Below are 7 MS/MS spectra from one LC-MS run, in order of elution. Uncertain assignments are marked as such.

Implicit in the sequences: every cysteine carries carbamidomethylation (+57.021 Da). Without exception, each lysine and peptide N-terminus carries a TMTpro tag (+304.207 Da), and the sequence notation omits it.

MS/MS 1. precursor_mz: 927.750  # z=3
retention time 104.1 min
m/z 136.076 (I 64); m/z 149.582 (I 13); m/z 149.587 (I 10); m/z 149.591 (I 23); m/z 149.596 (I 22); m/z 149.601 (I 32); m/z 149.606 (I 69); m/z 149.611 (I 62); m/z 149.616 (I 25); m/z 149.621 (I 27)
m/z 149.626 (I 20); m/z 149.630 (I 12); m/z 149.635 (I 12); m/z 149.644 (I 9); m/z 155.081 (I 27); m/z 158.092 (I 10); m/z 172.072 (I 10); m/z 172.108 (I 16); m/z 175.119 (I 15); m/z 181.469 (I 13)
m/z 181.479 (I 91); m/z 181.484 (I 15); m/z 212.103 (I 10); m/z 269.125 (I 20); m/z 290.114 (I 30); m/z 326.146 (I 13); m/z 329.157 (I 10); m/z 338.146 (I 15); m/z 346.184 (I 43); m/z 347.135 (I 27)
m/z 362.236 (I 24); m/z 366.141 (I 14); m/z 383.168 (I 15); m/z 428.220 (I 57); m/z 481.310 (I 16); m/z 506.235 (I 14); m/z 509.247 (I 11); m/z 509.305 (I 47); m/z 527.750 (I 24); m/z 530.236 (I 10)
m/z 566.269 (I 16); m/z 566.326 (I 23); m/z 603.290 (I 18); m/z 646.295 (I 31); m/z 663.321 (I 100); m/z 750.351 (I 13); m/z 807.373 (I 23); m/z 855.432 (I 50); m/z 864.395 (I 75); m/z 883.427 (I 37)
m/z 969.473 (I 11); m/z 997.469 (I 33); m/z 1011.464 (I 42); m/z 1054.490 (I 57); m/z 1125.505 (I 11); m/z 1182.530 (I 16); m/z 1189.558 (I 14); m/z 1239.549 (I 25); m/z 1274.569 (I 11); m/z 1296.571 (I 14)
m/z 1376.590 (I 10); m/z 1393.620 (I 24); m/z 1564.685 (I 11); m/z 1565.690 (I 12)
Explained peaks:
175.119: y1
346.184: y4
509.247: y5
566.269: y6
663.321: y7
750.351: y8
807.373: y9
864.395: y10
1011.464: y11
506.235: y11^2
1125.505: y12
1182.530: y13
1239.549: y14
1296.571: y15
1393.620: y16
1564.685: y19
362.236: b1
509.305: b2
566.326: b3
883.427: b6
997.469: b7
1054.490: b8
1274.569: b10
158.092: y1-17
329.157: y4-17
646.295: y7-17
1376.590: y16-17
481.310: a2
855.432: a6
969.473: a7
155.081: GP internal
172.072: NG internal
212.103: GGP internal
269.125: GGGP internal
383.168: PGGGN internal
530.236: PGGGNF internal
136.076: imm(Y)
1565.690: y19 13C
Proposed sequence: GFGD[Dehydrated]GYNGYGGGPGGGNFGGSPGYGGGR (85%); something unlisted (15%)
Bonds covered: 22 of 27
Residues whose order the peaks leave open: D4-Y6

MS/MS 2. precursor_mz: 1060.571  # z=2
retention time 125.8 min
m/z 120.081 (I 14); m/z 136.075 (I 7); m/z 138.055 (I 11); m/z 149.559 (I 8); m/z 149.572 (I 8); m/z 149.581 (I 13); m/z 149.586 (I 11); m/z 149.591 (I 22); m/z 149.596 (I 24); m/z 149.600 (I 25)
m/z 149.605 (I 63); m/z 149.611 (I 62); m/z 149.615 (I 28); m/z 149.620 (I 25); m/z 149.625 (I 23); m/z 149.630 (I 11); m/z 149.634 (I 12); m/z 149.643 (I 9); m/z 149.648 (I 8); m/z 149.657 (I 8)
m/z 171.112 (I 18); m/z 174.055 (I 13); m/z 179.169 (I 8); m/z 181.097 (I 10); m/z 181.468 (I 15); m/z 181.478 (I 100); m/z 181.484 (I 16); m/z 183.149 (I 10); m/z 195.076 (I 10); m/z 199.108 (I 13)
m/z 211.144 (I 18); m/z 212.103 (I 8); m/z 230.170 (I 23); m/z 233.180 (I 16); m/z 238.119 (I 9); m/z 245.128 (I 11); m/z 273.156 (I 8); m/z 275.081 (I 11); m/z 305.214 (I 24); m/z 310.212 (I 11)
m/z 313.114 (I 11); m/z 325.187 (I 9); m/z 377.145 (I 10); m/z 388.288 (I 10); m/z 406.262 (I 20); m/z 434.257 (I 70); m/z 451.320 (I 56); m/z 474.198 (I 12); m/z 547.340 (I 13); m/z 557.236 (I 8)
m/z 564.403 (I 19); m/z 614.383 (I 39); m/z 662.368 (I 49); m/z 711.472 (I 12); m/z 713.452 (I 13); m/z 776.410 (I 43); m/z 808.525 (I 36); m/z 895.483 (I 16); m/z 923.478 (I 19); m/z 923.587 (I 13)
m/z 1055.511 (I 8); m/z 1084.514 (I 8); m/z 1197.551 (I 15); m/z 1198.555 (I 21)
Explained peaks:
451.320: y1
614.383: y2
713.452: y3
923.587: y5
434.257: b1
547.340: b2
662.368: b3
776.410: b4
923.478: b5
1197.551: b7
808.525: y4-18
406.262: a1
895.483: a5
310.212: PIV internal
325.187: NPI internal
377.145: DNF internal
120.081: imm(F)
136.075: imm(Y)
305.214: cleaved tag
1198.555: b7 13C
Proposed sequence: ELDNFCNPIVYK (99%)
Bonds covered: 9 of 11
Residues whose order the peaks leave open: C6-N7, P8-I9

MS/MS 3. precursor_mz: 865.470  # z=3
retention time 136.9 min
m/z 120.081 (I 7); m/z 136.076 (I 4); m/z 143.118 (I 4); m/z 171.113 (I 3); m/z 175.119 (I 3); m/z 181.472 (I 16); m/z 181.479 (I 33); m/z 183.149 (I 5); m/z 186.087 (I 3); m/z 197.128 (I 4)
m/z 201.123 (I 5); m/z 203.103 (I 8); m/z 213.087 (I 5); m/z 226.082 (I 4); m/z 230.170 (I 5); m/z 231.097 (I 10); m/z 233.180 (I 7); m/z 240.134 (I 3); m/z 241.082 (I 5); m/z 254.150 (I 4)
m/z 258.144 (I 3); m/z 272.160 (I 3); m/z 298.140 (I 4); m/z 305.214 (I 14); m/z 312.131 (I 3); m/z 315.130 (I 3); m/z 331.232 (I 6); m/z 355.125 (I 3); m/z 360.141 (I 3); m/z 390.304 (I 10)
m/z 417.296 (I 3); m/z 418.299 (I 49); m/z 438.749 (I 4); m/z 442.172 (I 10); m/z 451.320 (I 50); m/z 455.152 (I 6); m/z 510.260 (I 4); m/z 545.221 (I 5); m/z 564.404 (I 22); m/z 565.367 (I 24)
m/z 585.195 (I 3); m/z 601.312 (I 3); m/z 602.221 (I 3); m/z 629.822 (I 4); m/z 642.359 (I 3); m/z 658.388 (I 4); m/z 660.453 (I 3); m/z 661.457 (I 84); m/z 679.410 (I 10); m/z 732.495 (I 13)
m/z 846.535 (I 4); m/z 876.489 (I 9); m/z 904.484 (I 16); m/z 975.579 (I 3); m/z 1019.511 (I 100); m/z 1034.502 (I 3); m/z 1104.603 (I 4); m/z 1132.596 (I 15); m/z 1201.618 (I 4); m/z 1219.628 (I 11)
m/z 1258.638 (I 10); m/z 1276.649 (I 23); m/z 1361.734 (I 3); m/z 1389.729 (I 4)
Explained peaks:
451.320: y1
564.404: y2
661.457: y3
331.232: y3^2
732.495: y4
846.535: y5
975.579: y6
418.299: b1
565.367: b2
679.410: b3
904.484: b6
1019.511: b7
1132.596: b8
1219.628: b9
1276.649: b10
1389.729: b11
1201.618: b9-18
1258.638: b10-18
390.304: a1
876.489: a6
1104.603: a8
1361.734: a11
143.118: GI-28 internal
171.113: GI internal
186.087: NA internal
201.123: LS internal
203.103: TE-28 internal
213.087: TE-18 internal
226.082: N[Ammonia-loss]GA internal
231.097: TE internal
240.134: LSG-18 internal
254.150: GIT-18 internal
258.144: LSG internal
272.160: GIT internal
315.130: ENA internal
360.141: TEE internal
120.081: imm(F)
305.214: cleaved tag
Proposed sequence: IFNN[Ammonia-loss]GADLSGITEENAPLK (70%); something unlisted (30%)

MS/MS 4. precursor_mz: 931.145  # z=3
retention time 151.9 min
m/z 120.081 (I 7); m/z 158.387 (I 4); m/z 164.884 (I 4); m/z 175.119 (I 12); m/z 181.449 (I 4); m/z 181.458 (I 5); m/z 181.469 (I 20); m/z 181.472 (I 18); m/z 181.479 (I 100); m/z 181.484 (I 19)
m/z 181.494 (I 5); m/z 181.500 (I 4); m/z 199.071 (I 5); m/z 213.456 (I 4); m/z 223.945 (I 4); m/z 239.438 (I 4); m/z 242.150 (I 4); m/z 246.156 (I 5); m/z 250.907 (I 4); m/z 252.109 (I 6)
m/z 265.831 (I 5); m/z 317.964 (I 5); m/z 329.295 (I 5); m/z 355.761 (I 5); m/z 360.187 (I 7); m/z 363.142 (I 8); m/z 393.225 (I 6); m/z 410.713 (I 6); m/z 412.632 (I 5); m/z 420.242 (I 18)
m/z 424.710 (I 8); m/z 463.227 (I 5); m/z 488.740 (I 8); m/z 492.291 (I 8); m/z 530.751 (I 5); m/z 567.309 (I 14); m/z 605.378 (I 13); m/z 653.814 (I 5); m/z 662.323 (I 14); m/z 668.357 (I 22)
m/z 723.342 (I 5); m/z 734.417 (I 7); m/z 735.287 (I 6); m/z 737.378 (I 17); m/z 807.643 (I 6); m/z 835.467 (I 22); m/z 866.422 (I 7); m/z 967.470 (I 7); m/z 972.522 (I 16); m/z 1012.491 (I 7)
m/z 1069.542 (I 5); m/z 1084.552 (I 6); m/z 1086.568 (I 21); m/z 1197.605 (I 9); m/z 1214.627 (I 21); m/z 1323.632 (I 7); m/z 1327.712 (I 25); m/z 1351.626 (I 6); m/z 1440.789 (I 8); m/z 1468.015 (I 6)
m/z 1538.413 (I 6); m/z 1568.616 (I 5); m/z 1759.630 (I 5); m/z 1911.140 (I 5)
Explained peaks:
175.119: y1
246.156: y2
393.225: y3
492.291: y4
605.378: y5
734.417: y6
835.467: y7
972.522: y8
1086.568: y9
1214.627: y10
1327.712: y11
1440.789: y12
420.242: b1
567.309: b2
668.357: b3
1012.491: b6
1351.626: b9
1069.542: y9-17
1197.605: y10-17
737.378: b4-18
866.422: b5-18
1323.632: a9
242.150: QI internal
252.109: NH internal
120.081: imm(F)
Proposed sequence: DFTSEQID[Dehydrated]EILQNHTEIVFAR (55%); DFTSEQIDE[Dehydrated]ILQNHTEIVFAR (25%); something unlisted (20%)

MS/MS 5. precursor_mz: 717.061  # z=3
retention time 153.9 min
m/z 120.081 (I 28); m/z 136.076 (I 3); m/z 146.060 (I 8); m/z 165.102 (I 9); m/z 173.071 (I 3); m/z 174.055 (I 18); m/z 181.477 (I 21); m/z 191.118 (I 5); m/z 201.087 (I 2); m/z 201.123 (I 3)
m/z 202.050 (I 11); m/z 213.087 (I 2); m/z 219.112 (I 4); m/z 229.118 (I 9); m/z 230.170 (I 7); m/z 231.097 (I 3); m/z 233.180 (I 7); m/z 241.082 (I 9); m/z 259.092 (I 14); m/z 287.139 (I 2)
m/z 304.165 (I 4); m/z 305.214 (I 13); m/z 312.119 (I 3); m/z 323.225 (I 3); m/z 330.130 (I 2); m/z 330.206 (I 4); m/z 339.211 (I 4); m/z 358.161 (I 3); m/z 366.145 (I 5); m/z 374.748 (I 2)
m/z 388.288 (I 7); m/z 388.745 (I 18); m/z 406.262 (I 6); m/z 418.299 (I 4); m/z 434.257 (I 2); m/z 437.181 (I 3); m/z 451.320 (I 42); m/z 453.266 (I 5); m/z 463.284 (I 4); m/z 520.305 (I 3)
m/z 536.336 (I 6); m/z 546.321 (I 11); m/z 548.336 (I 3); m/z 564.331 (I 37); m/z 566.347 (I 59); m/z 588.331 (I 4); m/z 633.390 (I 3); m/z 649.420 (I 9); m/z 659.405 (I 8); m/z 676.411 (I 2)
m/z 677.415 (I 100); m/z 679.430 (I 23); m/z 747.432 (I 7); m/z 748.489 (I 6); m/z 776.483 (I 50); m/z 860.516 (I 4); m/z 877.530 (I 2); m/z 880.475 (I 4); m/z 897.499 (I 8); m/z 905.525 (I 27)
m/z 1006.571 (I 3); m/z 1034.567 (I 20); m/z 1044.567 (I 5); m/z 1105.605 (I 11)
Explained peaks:
451.320: y1
566.347: y2
679.430: y3
897.499: y4
1044.567: y5
406.262: b1
463.284: b2
564.331: b3
677.415: b4
776.483: b5
905.525: b6
1034.567: b7
1105.605: b8
548.336: y2-18
880.475: y4-17
546.321: b3-18
659.405: b4-18
536.336: a3
649.420: a4
748.489: a5
877.530: a6
1006.571: a7
191.118: AF-28 internal
201.087: EA internal
201.123: VE-28 internal
219.112: AF internal
229.118: VE internal
231.097: EE-28 internal
241.082: EE-18 internal
259.092: EE internal
312.119: EEA-18 internal
330.130: EEA internal
358.161: VEE internal
366.145: FW[Dioxidation] internal
437.181: AFW[Dioxidation] internal
120.081: imm(F)
305.214: cleaved tag
Proposed sequence: TGTLVEEAFW[Dioxidation]IDK (90%)
Bonds covered: 12 of 12
Residues whose order the peaks leave open: none

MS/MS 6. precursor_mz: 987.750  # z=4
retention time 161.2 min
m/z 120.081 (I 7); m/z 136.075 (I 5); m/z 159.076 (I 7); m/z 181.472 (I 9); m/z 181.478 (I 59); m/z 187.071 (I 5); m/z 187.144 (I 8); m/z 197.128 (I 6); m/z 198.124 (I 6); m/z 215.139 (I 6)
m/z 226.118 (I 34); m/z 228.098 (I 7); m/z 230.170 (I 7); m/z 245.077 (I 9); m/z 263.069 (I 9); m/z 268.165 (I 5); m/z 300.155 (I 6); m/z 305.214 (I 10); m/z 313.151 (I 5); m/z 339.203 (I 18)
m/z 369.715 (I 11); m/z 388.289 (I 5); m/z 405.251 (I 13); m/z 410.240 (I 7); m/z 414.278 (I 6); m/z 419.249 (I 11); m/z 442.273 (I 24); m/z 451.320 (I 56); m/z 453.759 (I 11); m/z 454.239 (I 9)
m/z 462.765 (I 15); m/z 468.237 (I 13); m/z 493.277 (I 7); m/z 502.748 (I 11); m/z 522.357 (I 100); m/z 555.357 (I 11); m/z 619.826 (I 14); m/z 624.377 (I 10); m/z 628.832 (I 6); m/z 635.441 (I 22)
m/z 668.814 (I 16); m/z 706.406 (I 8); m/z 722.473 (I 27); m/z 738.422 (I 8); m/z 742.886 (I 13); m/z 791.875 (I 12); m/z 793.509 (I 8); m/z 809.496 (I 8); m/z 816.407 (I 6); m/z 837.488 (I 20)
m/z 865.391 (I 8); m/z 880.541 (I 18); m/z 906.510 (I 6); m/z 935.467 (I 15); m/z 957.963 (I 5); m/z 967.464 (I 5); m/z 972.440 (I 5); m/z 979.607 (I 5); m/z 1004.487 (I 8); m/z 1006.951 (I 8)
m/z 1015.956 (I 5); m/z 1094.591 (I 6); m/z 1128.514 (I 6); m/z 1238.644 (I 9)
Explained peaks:
451.320: y1
522.357: y2
635.441: y3
722.473: y4
793.509: y5
880.541: y6
979.607: y7
442.273: b1
555.357: b2
935.467: b5
468.237: b5^2
791.875: b12^2
865.391: b13^2
972.440: b15^2
1015.956: b16^2
1128.514: b18^2
624.377: b3-98
738.422: b4-98
369.715: b4-98^2
837.488: b5-98
419.249: b5-98^2
1004.487: b6-18
462.765: b6-98^2
502.748: b6-18^2
628.832: b10-98^2
668.814: b10-18^2
742.886: b12-98^2
816.407: b13-98^2
1006.951: b16-18^2
414.278: a1
159.076: TG internal
187.071: AD internal
187.144: TL-28 internal
197.128: TL-18 internal
198.124: PQ-28 internal
215.139: TL internal
226.118: PQ internal
245.077: DE internal
263.069: DM[Oxidation] internal
300.155: LAD internal
313.151: SPQ internal
339.203: PQL internal
410.240: PQLA internal
305.214: cleaved tag
Proposed sequence: HLS[Phospho]NVSSTGSIDM[Oxidation]VDSPQLATLADEVSASLAK (98%)
Bonds covered: 15 of 31
Residues whose order the peaks leave open: S3-V5, S6-D12, V14-D15, P17-Q18, L19-E25

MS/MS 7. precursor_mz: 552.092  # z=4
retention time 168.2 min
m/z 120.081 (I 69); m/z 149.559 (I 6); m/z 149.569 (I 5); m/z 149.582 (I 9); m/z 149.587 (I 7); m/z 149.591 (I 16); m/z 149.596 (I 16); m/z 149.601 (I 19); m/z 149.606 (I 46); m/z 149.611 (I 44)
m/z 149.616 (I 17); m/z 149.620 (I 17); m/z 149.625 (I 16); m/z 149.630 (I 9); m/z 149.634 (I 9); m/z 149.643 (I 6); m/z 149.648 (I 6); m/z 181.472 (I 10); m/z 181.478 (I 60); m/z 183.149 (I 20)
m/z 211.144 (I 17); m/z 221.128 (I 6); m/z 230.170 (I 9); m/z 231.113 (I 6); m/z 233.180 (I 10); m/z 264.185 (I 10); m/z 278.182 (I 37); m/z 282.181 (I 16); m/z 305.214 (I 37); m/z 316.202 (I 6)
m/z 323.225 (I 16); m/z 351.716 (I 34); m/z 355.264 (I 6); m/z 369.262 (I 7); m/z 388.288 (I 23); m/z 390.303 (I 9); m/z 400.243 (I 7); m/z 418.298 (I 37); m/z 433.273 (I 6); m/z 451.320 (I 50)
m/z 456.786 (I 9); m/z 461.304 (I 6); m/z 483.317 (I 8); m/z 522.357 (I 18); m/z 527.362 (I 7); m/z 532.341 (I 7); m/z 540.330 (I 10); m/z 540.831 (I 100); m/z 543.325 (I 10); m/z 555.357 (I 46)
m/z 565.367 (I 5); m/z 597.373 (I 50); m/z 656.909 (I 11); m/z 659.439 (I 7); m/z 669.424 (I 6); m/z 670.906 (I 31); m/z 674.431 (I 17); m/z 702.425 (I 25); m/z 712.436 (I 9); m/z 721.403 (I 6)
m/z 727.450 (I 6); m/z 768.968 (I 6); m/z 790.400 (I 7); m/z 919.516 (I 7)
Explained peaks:
451.320: y1
522.357: y2
669.424: y3
433.273: y5^2
369.262: b1^2
483.317: b3^2
540.831: b4^2
597.373: b5^2
670.906: b6^2
727.450: b7^2
768.968: b8^2
120.081: imm(F)
305.214: cleaved tag
Proposed sequence: KVEDLFLT[Dehydrated]FAK (90%)
Bonds covered: 9 of 10
Residues whose order the peaks leave open: V2-E3

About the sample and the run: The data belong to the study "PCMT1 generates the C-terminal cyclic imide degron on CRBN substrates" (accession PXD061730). Species listed for the study: Homo sapiens and Mus musculus. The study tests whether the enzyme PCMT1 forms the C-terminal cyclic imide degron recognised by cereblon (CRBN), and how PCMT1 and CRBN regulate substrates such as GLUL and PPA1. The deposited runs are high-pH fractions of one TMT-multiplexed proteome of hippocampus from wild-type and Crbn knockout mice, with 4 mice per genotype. Urea lysis, reduction and alkylation, methanol-chloroform precipitation, Lys-C/trypsin digestion, TMTpro 16-plex labelling, high-pH reverse-phase fractionation into 20 pooled fractions, LC-MS/MS on an Orbitrap Eclipse. Conditions of this sample: run type: fraction series; material: hippocampus; tmt channels: wild type and Crbn knockout mice (4 each); fraction: 10. enzyme=trypsin. Instrument: Orbitrap Eclipse; fragmentation: HCD.